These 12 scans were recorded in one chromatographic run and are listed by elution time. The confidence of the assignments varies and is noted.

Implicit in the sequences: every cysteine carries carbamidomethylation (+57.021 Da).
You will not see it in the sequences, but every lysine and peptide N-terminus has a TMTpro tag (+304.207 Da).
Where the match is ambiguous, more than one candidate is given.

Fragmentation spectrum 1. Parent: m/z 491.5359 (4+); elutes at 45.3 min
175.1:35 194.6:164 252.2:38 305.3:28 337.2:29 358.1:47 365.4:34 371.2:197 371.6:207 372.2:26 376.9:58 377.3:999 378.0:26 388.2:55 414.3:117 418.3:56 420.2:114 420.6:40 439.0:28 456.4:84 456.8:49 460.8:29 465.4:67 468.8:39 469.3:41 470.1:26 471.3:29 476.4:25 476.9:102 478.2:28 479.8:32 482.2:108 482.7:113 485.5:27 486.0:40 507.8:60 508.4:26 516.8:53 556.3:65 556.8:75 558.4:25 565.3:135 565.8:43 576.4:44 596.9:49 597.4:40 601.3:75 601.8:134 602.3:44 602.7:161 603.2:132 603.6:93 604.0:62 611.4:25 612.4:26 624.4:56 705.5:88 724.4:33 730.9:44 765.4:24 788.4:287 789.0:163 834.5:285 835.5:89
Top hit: LASEEPPKN(deam)GRR (0.99)
Fragment assignments:
m/z 175.1: y1 +R
m/z 388.2: y3 +GR
m/z 194.6: y3^2
m/z 516.8: y6^2 +PKN(deam)
m/z 565.3: y7^2 +P
m/z 377.3: y7^3
m/z 418.3: b1 +L
m/z 576.4: b3 +AS
m/z 705.5: b4 +E
m/z 834.5: b5 +E
m/z 788.4: b9^2
m/z 371.2: y3-NH3
m/z 471.3: b2-H2O
m/z 558.4: b3-H2O
m/z 835.5: b5 13C

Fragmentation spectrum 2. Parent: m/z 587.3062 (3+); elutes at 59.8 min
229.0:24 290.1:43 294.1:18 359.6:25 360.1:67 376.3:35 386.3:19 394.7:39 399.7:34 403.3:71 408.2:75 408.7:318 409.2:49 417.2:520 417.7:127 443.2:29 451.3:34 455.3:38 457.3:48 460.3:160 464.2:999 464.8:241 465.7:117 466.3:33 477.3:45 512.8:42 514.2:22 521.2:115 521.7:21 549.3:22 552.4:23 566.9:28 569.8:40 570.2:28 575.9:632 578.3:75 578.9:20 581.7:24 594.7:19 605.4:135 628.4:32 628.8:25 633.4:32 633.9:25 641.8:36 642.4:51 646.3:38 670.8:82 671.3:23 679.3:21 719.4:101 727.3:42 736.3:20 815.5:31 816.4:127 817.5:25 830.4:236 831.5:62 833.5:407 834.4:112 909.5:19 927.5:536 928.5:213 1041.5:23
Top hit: ATQNNPPSWGLDR (0.99)
Fragment assignments:
m/z 290.1: y2 +DR
m/z 403.3: y3 +L
m/z 460.3: y4 +G
m/z 646.3: y5 +W
m/z 830.4: y7 +PS
m/z 927.5: y8 +P
m/z 464.2: y8^2
m/z 1041.5: y9 +N
m/z 521.2: y9^2
m/z 578.3: y10^2 +N
m/z 376.3: b1 +A
m/z 477.3: b2 +T
m/z 605.4: b3 +Q
m/z 719.4: b4 +N
m/z 833.5: b5 +N
m/z 417.2: b5^2
m/z 628.4: y5-H2O
m/z 815.5: b5-H2O
m/z 816.4: b5-NH3
m/z 670.8: b10-H2O^2 or b10-NH3^2
m/z 817.5: b5-NH3 13C
m/z 831.5: y7 13C
m/z 834.4: b5 13C
m/z 928.5: y8 13C

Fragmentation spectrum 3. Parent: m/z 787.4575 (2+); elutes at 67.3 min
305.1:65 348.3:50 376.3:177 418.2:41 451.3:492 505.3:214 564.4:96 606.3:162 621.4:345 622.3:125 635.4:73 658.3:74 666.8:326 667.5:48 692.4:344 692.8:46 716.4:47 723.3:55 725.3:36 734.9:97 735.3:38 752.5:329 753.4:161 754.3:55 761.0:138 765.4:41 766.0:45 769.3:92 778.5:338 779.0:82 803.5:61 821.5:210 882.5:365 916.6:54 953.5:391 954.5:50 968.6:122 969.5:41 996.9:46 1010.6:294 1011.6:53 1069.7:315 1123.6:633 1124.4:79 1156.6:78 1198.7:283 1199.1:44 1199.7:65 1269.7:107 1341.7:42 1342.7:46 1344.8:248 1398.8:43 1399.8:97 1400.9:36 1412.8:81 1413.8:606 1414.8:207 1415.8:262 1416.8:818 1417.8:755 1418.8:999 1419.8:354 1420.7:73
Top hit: AETFEAGIK (0.99)
Fragment assignments:
m/z 451.3: y1 +K
m/z 564.4: y2 +I
m/z 621.4: y3 +G
m/z 692.4: y4 +A
m/z 821.5: y5 +E
m/z 968.6: y6 +F
m/z 1069.7: y7 +T
m/z 1198.7: y8 +E
m/z 376.3: b1 +A
m/z 505.3: b2 +E
m/z 606.3: b3 +T
m/z 882.5: b5 +FE
m/z 953.5: b6 +A
m/z 1010.6: b7 +G
m/z 1123.6: b8 +I
m/z 803.5: y5-H2O
m/z 735.3: b4-H2O
m/z 348.3: a1
m/z 778.5: precursor-H2O^2
m/z 622.3: y3 13C
m/z 954.5: b6 13C
m/z 969.5: y6 13C
m/z 1011.6: b7 13C
m/z 1124.4: b8 13C

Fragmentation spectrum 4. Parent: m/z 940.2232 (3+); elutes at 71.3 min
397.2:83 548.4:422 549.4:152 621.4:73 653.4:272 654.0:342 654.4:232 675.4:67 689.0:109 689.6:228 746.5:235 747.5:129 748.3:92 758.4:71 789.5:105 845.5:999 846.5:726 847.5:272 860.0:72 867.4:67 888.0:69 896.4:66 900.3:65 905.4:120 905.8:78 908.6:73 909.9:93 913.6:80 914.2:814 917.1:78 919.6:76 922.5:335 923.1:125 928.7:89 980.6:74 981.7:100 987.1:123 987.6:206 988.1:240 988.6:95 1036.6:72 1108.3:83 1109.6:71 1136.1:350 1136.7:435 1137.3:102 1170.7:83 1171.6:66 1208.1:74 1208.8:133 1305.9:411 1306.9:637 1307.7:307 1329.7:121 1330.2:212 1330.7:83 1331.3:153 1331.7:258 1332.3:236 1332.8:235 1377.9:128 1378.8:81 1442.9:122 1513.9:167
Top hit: VAEAAVPEVAAEAPVEKPK at M+1 (0.99)
Fragment assignments:
m/z 548.4: y2 +PK
m/z 980.6: y3 +K
m/z 1109.6: y4 +E
m/z 1208.8: y5 +V
m/z 1305.9: y6 +P
m/z 653.4: y6^2
m/z 689.0: y7^2 +A
m/z 789.5: y9^2 +AE
m/z 987.1: y13^2
m/z 1036.6: y14^2 +V
m/z 1208.1: y18^2
m/z 675.4: b4
m/z 746.5: b5 +A
m/z 845.5: b6 +V
m/z 1170.7: b9 +PEV
m/z 621.4: b10^2 +A
m/z 919.6: b16^2
m/z 1136.1: b17^2 +K
m/z 549.4: y2 13C
m/z 747.5: b5 13C
m/z 1171.6: b9 13C

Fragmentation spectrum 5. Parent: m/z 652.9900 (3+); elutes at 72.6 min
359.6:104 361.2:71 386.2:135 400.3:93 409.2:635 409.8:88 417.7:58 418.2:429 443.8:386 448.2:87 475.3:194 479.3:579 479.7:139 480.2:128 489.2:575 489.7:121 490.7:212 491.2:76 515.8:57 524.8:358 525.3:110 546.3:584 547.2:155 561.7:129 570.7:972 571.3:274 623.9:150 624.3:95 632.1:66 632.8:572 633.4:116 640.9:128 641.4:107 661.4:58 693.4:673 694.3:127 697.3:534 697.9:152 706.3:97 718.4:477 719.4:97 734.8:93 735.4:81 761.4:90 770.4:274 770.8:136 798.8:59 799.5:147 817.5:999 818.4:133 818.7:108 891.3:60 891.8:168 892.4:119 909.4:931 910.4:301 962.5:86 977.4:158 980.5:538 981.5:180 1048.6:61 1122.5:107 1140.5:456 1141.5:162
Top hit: AVADGVCAN(deam)TFGAGWR (0.90)
Fragment assignments:
m/z 361.2: y2 +WR
m/z 418.2: y3 +G
m/z 489.2: y4 +A
m/z 546.3: y5 +G
m/z 693.4: y6 +F
m/z 909.4: y8 +N(deam)T
m/z 980.5: y9 +A
m/z 490.7: y9^2
m/z 1140.5: y10 +C
m/z 570.7: y10^2
m/z 475.3: b2 +AV
m/z 661.4: b4 +AD
m/z 718.4: b5 +G
m/z 817.5: b6 +V
m/z 977.4: b7 +C
m/z 1048.6: b8 +A
m/z 524.8: b8^2
m/z 632.8: b10^2 +N(deam)T
m/z 734.8: b12^2 +FG
m/z 770.4: b13^2 +A
m/z 798.8: b14^2 +G
m/z 891.3: y8-H2O
m/z 962.5: y9-H2O
m/z 1122.5: y10-H2O
m/z 515.8: b8-H2O^2
m/z 623.9: b10-H2O^2
m/z 761.4: b13-H2O^2
m/z 697.3: b11-H2O^2 or y13-H2O^2
m/z 706.3: y13^2 or b11^2
m/z 892.4: y8-NH3 or b15^2
m/z 547.2: y5 13C
m/z 694.3: y6 13C
m/z 719.4: b5 13C
m/z 818.4: b6 13C
m/z 910.4: y8 13C
m/z 981.5: y9 13C
m/z 1141.5: y10 13C

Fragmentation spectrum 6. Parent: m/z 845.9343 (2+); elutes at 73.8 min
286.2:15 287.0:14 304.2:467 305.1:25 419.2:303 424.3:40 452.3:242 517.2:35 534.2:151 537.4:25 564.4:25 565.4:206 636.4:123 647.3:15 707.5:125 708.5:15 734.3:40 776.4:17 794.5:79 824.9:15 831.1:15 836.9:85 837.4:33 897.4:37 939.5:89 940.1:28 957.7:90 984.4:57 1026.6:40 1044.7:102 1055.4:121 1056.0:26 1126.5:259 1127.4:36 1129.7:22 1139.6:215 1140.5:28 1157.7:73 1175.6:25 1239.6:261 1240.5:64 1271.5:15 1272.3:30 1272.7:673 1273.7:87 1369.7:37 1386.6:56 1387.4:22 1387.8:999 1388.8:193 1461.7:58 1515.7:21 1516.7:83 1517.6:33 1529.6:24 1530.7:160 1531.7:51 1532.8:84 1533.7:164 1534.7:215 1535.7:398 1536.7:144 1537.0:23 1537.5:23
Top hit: FIAASYSIN(deam)DER (0.99)
Fragment assignments:
m/z 304.2: y2 +ER
m/z 419.2: y3 +D
m/z 534.2: y4 +N(deam)
m/z 647.3: y5 +I
m/z 734.3: y6 +S
m/z 897.4: y7 +Y
m/z 984.4: y8 +S
m/z 1055.4: y9 +A
m/z 1126.5: y10 +A
m/z 1239.6: y11 +I
m/z 452.3: b1 +F
m/z 565.4: b2 +I
m/z 636.4: b3 +A
m/z 707.5: b4 +A
m/z 794.5: b5 +S
m/z 957.7: b6 +Y
m/z 1044.7: b7 +S
m/z 1157.7: b8 +I
m/z 1272.7: b9 +N(deam)
m/z 1387.8: b10 +D
m/z 1516.7: b11 +E
m/z 286.2: y2-H2O
m/z 517.2: y4-NH3
m/z 776.4: b5-H2O
m/z 939.5: b6-H2O
m/z 1026.6: b7-H2O
m/z 1139.6: b8-H2O
m/z 1369.7: b10-H2O
m/z 424.3: a1
m/z 537.4: a2
m/z 1129.7: a8
m/z 836.9: precursor-H2O^2
m/z 708.5: b4 13C
m/z 1127.4: y10 13C
m/z 1140.5: b8-H2O 13C
m/z 1240.5: y11 13C
m/z 1273.7: b9 13C
m/z 1388.8: b10 13C
m/z 1517.6: b11 13C

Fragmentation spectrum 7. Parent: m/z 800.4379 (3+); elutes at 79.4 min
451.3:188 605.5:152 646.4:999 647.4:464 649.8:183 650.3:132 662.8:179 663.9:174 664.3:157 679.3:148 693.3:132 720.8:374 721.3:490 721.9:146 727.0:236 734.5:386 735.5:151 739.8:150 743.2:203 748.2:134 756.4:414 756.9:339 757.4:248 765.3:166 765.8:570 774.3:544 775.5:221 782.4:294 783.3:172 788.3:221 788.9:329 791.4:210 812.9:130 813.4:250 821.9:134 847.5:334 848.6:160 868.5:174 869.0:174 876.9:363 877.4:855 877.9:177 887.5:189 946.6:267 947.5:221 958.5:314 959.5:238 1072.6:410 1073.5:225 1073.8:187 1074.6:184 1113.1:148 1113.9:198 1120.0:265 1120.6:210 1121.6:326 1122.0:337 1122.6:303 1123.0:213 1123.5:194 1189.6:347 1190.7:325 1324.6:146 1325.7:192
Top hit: LQGMLVQDHNALQPQFVR at M+1 (0.99)
Fragment assignments:
m/z 646.4: y5
m/z 774.3: y6 +Q
m/z 887.5: y7 +L
m/z 958.5: y8 +A
m/z 1072.6: y9 +N
m/z 605.5: y10^2 +H
m/z 1324.6: y11 +D
m/z 662.8: y11^2
m/z 727.0: y12^2 +Q
m/z 734.5: b4
m/z 847.5: b5 +L
m/z 946.6: b6 +V
m/z 1189.6: b8 +QD
m/z 721.3: b10^2 +HN
m/z 813.4: b12^2 +AL
m/z 877.4: b13^2 +Q
m/z 756.4: b11^2 or y6-H2O
m/z 647.4: y5 13C
m/z 735.5: b4 13C
m/z 775.5: y6 13C
m/z 848.6: b5 13C
m/z 959.5: y8 13C
m/z 1073.5: y9 13C
m/z 1190.7: b8 13C

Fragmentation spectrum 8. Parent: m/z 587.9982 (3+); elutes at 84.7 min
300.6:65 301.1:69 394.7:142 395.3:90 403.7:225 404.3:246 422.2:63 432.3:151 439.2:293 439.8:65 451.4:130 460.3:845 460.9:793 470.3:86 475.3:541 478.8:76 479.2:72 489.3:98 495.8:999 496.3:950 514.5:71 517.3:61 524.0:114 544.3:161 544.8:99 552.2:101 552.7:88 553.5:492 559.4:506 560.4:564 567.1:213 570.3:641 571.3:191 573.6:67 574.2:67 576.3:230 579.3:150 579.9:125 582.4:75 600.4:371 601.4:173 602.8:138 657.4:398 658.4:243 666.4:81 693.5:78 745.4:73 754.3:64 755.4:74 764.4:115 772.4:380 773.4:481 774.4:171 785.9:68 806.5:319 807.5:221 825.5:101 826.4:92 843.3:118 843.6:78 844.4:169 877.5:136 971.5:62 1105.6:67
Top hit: TWTLLADGPAGTVR (0.90)
Fragment assignments:
m/z 432.3: y4
m/z 600.4: y6 +PA
m/z 657.4: y7 +G
m/z 772.4: y8 +D
m/z 843.3: y9 +A
m/z 422.2: y9^2
m/z 478.8: y10^2 +L
m/z 693.5: b3 +TWT
m/z 806.5: b4 +L
m/z 1105.6: b7 +LAD
m/z 553.5: b7^2
m/z 754.3: y8-H2O
m/z 755.4: y8-NH3
m/z 574.2: b2-H2O
m/z 601.4: y6 13C

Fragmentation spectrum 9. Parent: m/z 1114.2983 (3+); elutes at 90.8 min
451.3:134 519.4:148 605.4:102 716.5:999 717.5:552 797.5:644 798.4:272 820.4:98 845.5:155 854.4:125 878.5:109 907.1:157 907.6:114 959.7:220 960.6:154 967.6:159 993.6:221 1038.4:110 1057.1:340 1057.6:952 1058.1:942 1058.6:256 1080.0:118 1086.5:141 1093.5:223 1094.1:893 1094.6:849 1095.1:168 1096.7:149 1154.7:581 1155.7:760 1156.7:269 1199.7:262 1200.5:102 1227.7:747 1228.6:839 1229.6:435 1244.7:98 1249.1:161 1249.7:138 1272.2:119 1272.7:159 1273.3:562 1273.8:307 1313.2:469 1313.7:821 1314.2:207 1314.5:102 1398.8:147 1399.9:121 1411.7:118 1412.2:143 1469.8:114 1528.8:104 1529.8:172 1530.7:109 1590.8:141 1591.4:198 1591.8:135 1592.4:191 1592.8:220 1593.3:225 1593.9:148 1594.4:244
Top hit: VDYDGPYLPGFGPAKPIVEPPAK at M+1 (0.99)
Fragment assignments:
m/z 451.3: y1 +K
m/z 716.5: y4 +PPA
m/z 845.5: y5 +E
m/z 1057.6: y7 +IV
m/z 1154.7: y8 +P
m/z 878.5: y11^2 +PAK
m/z 1057.1: y15^2
m/z 1272.7: y19^2
m/z 1411.7: y21^2 +YD
m/z 519.4: b2 +VD
m/z 797.5: b4 +YD
m/z 854.4: b5 +G
m/z 1227.7: b8 +PYL
m/z 1528.8: b11 +PGF
m/z 1093.5: b15^2
m/z 1313.2: b19^2
m/z 717.5: y4 13C
m/z 798.4: b4 13C

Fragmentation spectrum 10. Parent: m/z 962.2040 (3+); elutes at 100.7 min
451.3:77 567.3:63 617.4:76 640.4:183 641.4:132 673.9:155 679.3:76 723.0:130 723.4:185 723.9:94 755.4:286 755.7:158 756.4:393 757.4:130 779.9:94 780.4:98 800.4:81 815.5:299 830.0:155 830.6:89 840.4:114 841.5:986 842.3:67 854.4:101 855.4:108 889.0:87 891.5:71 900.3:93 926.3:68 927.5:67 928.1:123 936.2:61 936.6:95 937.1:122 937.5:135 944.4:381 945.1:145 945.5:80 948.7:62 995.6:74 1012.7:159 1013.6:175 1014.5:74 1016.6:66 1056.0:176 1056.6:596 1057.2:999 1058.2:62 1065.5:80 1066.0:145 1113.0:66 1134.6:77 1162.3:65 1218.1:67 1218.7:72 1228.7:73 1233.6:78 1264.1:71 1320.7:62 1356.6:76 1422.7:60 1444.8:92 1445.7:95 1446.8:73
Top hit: LIDATEGEVLVGGVDVGTVDPALLAR at M+1 (0.60); something else (0.40)
Fragment assignments:
m/z 640.4: y6
m/z 755.4: y7 +D
m/z 854.4: y8 +V
m/z 1012.7: y10 +GT
m/z 1233.6: y25^2
m/z 1444.8: b11
m/z 780.4: b13^2 +GG
m/z 936.6: b16^2 +VDV
m/z 1065.5: b19^2 +GTV
m/z 937.5: y9-H2O
m/z 995.6: y10-NH3
m/z 800.4: b5-H2O
m/z 1056.0: b19-H2O^2
m/z 1162.3: b21-H2O^2
m/z 1445.7: b11 13C

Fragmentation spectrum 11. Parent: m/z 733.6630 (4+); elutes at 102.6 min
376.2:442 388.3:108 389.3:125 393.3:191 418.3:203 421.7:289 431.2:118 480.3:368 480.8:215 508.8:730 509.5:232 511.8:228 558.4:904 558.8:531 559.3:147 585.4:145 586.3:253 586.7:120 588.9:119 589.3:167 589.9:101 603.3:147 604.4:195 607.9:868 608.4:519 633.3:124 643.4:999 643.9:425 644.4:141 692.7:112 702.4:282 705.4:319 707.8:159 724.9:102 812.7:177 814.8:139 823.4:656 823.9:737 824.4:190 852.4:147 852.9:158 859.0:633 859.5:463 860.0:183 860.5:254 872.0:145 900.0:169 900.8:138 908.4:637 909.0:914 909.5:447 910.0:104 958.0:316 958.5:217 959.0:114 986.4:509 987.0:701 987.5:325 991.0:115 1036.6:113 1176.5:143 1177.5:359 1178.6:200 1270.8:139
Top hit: QVAVTGVGVVAPGAIGSDAFVELLGSGR at M+1 (0.90)
Fragment assignments:
m/z 376.2: y4
m/z 823.9: y17^2
m/z 859.0: y18^2 +A
m/z 909.0: y19^2 +V
m/z 958.0: y20^2 +V
m/z 987.0: y21^2 +G
m/z 603.3: b3 +QVA
m/z 702.4: b4 +V
m/z 812.7: b15^2
m/z 586.3: b3-NH3
m/z 585.4: b3-H2O or y6-NH3

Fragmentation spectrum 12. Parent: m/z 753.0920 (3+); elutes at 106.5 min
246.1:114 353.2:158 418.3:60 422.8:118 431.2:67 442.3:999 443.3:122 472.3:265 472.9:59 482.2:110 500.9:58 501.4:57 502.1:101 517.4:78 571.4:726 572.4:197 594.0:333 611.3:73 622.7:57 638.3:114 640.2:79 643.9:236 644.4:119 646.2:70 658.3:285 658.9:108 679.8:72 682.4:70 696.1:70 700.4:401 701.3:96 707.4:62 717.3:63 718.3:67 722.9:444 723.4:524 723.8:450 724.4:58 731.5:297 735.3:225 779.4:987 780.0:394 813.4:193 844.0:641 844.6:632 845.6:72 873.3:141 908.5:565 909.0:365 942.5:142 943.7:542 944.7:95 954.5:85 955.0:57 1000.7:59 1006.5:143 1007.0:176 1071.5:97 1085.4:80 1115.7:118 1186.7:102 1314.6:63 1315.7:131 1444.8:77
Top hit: LVTILVGDAEEIEEPVRA (0.99)
Fragment assignments:
m/z 246.1: y2 +RA
m/z 442.3: y4 +PV
m/z 571.4: y5 +E
m/z 700.4: y6 +E
m/z 813.4: y7 +I
m/z 942.5: y8 +E
m/z 1071.5: y9 +E
m/z 1314.6: y12 +GDA
m/z 707.4: y13^2 +V
m/z 418.3: b1 +L
m/z 517.4: b2 +V
m/z 731.5: b4 +TI
m/z 844.6: b5 +L
m/z 422.8: b5^2
m/z 943.7: b6 +V
m/z 1000.7: b7 +G
m/z 500.9: b7^2
m/z 1115.7: b8 +D
m/z 1186.7: b9 +A
m/z 594.0: b9^2
m/z 1315.7: b10 +E
m/z 1444.8: b11 +E
m/z 723.4: b11^2
m/z 779.4: b12^2 +I
m/z 844.0: b13^2 +E
m/z 908.5: b14^2 +E
m/z 1007.0: b16^2 +PV
m/z 682.4: y6-H2O
m/z 443.3: y4 13C
m/z 572.4: y5 13C
m/z 701.3: y6 13C
m/z 845.6: b5 13C
m/z 944.7: b6 13C

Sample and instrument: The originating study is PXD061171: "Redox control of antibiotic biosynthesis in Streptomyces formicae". organism=Streptomyces formicae. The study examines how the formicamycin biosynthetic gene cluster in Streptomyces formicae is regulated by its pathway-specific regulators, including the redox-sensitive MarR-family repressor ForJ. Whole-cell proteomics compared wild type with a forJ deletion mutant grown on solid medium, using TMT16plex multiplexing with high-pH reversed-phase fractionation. Sample details: material: whole-cell biomass; medium: SFM agar; time: 5 days growth. The protease used was trypsin. Recorded with CID fragmentation (instrument: Orbitrap Eclipse). Expect fragment mass errors of up to 0.5 m/z.